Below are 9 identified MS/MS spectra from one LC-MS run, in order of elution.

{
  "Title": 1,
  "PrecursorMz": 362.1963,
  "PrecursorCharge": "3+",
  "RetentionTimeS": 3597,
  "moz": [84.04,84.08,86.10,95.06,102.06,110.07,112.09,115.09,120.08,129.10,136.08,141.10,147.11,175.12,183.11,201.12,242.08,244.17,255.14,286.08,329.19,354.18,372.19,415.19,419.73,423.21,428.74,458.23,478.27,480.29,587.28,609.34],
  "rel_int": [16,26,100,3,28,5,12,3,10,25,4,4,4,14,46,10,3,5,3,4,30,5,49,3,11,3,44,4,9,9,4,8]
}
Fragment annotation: 175.12 [y(1)+ +R] | 329.19 [y(3)+ +GP] | 458.23 [y(4)+ +E] | 587.28 [y(5)+ +E] | 372.19 [y(6)++ +R] | 428.74 [y(7)++ +L] | 478.27 [y(8)++ +V] | 255.14 [y(2)-NH3+] | 419.73 [y(7)-H2O++] | 480.29 [b(4)-H2O+] | 609.34 [b(5)-H2O+] | 102.06 [a(1)+] | 201.12 [a(2)+] | 84.04 [E-H2O immonium] | 86.10 [L/I immonium] | 112.09 [R-NH3 immonium]
Peptide candidates:
- EVLREEGPR - near certain
Error: -0.2 ppm
Protein's organism: Caenorhabditis elegans

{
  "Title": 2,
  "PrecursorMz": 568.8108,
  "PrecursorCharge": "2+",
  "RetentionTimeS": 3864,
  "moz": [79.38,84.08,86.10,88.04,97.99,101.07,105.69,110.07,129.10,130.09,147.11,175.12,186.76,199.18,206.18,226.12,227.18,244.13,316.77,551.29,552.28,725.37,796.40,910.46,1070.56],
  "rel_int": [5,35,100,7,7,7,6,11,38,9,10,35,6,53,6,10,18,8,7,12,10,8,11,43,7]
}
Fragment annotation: 175.12 [y(1)+ +R] | 725.37 [y(6)+] | 796.40 [y(7)+ +A] | 910.46 [y(8)+ +N] | 227.18 [b(2)+ +II] | 199.18 [a(2)+] | 86.10 [L/I immonium] | 110.07 [H immonium]
Peptide candidates:
- IINAENAVHR - very likely
Error: -2.4 ppm
Protein's organism: Caenorhabditis elegans

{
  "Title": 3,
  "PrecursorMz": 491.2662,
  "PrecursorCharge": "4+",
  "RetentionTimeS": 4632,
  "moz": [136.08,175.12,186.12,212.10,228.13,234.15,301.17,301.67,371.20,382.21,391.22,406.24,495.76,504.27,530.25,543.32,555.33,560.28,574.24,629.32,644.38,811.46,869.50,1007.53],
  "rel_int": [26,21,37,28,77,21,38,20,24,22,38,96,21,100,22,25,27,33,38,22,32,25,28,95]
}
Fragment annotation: 175.12 [y(1)+ +R] | 543.32 [y(5)+] | 644.38 [y(6)+ +T] | 391.22 [y(7)++ +H] | 1007.53 [y(9)+ +PE] | 504.27 [y(9)++] | 530.25 [b(5)+] | 629.32 [b(6)+ +V] | 382.21 [y(7)-H2O++] | 495.76 [y(9)-NH3++] | 228.13 [internal IN]
Peptide candidates:
- TDKNAVINVPEHTGTPLR - very likely
Error: +1.4 ppm
Protein's organism: Caenorhabditis elegans

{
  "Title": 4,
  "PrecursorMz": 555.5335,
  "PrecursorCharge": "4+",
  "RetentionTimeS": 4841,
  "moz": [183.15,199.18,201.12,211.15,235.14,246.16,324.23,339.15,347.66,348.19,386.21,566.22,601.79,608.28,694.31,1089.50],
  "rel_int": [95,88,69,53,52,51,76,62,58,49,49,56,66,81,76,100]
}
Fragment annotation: 348.19 [y(4)+] | 608.28 [y(6)+ +ME] | 1089.50 [y(11)+] | 601.79 [y(12)++ +L] | 694.31 [b(6)+] | 347.66 [b(6)++] | 339.15 [b(6)-NH3++] | 183.15 [internal PI-CO] | 201.12 [internal LS] | 211.15 [internal PI] | 324.23 [internal PII]
Peptide candidates:
- KSPEHDPIILSGTHVMEGSGK - very likely
Error: -0.1 ppm
Protein's organism: Caenorhabditis elegans

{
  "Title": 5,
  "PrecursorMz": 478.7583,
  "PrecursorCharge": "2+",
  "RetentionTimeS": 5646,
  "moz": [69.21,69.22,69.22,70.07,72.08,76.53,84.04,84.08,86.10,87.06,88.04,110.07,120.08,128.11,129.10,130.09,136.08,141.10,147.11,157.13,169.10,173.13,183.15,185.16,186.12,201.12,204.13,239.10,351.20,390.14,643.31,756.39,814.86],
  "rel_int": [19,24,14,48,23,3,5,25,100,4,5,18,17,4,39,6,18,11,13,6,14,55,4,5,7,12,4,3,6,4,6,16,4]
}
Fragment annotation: 147.11 [y(1)+ +K] | 204.13 [y(2)+ +G] | 351.20 [y(3)+ +F] | 643.31 [y(5)+ +YE] | 756.39 [y(6)+ +I] | 201.12 [b(2)+ +SI] | 129.10 [y(1)-H2O+] | 130.09 [y(1)-NH3+] | 186.12 [y(2)-H2O+] | 173.13 [a(2)+] | 84.04 [E-H2O immonium] | 84.08 [K-NH3 immonium] | 86.10 [L/I immonium] | 120.08 [F immonium] | 136.08 [Y immonium]
Peptide candidates:
- SIIYEFGK - near certain
Error: +0.6 ppm
Protein's organism: Caenorhabditis elegans

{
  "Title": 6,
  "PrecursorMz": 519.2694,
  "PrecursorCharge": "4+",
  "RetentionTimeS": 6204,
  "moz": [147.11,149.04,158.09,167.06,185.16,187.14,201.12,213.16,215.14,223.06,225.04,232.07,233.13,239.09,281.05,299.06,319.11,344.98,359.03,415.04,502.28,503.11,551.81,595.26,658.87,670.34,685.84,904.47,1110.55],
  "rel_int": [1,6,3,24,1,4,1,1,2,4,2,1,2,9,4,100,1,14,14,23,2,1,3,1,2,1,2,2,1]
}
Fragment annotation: 147.11 [y(1)+ +K] | 904.47 [y(8)+] | 502.28 [y(9)++ +V] | 551.81 [y(10)++ +V] | 658.87 [y(12)++ +TL] | 232.07 [b(2)+ +C[Carbamidomethyl]A] | 319.11 [b(3)+ +S] | 595.26 [b(5)+ +YL]
Peptide candidates:
- C[Carbamidomethyl]ASYLYTLVVADKDKAEK - very likely
Error: +1.6 ppm
Protein's organism: Caenorhabditis elegans

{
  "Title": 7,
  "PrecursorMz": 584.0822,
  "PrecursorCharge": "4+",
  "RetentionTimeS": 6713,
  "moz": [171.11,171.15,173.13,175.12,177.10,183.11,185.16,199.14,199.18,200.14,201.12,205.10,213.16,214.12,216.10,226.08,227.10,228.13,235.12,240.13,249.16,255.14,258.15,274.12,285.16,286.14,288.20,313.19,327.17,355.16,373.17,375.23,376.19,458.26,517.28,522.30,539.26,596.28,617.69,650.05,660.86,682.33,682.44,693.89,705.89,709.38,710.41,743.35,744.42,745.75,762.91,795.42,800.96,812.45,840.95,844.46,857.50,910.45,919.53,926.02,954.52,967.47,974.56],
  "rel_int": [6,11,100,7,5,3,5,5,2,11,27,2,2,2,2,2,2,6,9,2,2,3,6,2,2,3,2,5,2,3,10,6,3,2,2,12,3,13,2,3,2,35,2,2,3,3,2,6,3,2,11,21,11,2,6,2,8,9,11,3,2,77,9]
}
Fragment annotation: 175.12 [y(1)+ +R] | 844.46 [y(8)+] | 693.89 [y(13)++] | 744.42 [y(14)++ +T] | 800.96 [y(15)++ +I] | 857.50 [y(16)++ +L] | 926.02 [y(17)++ +H] | 617.69 [y(17)+++] | 974.56 [y(18)++ +P] | 650.05 [y(18)+++] | 171.11 [b(2)+ +VA] | 258.15 [b(3)+ +S] | 255.14 [y(2)-NH3+] | 240.13 [b(3)-H2O+]
Peptide candidates:
- VASQPHLITSLVSRPALGSFPR - very likely
Error: -0.8 ppm
Protein's organism: Caenorhabditis elegans
Apparently also in the isolation window: SLGDIC[Carbamidomethyl]FSLR, charge 2, m/z 584.29; its peaks: 201.12 [b(2)+] | 288.20 [y(2)+] | 373.17 [b(4)+] | 375.23 [y(3)+] | 522.30 [y(4)+] | 682.33 [y(5)+] | 795.42 [y(6)+] | 910.45 [y(7)+] | 967.47 [y(8)+]

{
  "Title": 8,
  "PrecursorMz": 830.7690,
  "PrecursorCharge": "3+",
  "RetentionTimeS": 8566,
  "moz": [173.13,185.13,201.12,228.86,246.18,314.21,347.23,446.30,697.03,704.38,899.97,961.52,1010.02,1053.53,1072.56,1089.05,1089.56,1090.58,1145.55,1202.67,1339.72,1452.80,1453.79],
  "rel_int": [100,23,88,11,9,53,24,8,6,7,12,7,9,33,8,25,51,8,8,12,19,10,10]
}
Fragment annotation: 246.18 [y(2)+ +VK] | 347.23 [y(3)+ +T] | 446.30 [y(4)+ +V] | 704.38 [y(6)+ +EE] | 961.52 [y(9)+ +SAV] | 1202.67 [y(11)+ +IQ] | 1339.72 [y(12)+ +H] | 1452.80 [y(13)+ +L] | 899.97 [y(16)++ +SC[Carbamidomethyl]V] | 1010.02 [y(18)++ +GY] | 1053.53 [y(19)++ +S] | 1089.05 [y(20)++ +A] | 201.12 [b(2)+ +SI] | 314.21 [b(3)+ +I] | 1072.56 [y(10)-NH3+] | 173.13 [a(2)+] | 185.13 [internal IA] | 1089.56 [y(20)++ isotope]
Peptide candidates:
- SIIASGYSC[Carbamidomethyl]VLHIQSAVEEVTVK - near certain
Error: +0.6 ppm
Protein's organism: Caenorhabditis elegans

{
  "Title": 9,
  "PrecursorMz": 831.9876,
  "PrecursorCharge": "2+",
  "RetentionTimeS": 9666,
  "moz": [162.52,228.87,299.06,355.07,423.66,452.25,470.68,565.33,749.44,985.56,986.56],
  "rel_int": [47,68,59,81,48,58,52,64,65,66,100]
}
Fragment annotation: 749.44 [y(6)+] | 985.56 [y(8)+ +HV] | 452.25 [b(4)+] | 565.33 [b(5)+ +I]
Peptide candidates:
- [Gln->pyro-Glu]-QLLNILHVIALYNR - very likely
Error: -0.6 ppm
Protein's organism: Caenorhabditis elegans

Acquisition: Organism: Caenorhabditis elegans. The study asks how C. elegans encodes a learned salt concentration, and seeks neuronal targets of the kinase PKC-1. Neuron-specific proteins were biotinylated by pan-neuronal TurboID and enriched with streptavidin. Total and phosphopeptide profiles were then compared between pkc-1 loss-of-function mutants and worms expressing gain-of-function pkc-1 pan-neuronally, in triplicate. Conditions of this sample: material: whole animals, neuronal proteins labelled by TurboID; genotype: pan-neuronal pkc-1(A160E) gain of function; pan-neuronal TurboID; time: young adult; extract: streptavidin-enriched proteins, total peptides. The digestion used trypsin. Mass spectrometer: Q Exactive HF. Fragmentation method: HCD.